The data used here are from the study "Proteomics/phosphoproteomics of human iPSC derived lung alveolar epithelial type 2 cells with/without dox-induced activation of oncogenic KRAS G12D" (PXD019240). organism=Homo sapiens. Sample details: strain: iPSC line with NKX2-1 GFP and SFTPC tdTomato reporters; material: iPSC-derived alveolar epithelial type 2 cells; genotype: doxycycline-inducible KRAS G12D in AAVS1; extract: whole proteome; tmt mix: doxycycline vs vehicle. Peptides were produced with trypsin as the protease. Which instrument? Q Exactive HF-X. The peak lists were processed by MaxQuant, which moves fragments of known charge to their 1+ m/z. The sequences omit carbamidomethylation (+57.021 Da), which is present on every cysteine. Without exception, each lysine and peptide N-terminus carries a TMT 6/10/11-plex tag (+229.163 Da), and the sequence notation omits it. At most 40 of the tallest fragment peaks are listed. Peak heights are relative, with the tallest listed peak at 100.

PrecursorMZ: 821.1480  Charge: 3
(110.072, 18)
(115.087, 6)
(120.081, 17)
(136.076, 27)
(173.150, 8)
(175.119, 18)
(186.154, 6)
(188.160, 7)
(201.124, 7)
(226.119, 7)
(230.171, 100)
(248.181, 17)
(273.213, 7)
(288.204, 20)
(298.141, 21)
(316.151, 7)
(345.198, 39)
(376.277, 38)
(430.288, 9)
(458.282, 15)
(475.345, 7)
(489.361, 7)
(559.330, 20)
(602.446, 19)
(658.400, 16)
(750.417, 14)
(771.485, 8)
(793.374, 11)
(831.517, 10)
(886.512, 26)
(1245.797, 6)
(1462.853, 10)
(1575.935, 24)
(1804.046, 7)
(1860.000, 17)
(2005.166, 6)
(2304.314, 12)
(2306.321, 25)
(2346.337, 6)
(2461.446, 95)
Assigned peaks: 230.171 cleaved tag | 345.198 b1 | 376.277 y1 | 430.288 a2 | 458.282 b2 | 489.361 y2 | 559.330 b3 | 602.446 y3 | 658.400 b4 | 771.485 b5 | 831.517 y6 | 886.512 b6 | 1245.797 y8 | 1462.853 y10 | 1575.935 y11 | 1804.046 y13 | 1860.000 b14 | 2461.446 prec
Peptide call: DITVLDLGCGKGGDLLK
How sure: almost certain, 99%
Formula: C100[13C]12H192N23[15N]3O32S; Monoisotopic mass: 2460.4230 Da; Intensity explained: 63%; Bond coverage: 12 of 16; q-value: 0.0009; Species: Homo sapiens; Precursor neutral mass: 2460.422 Da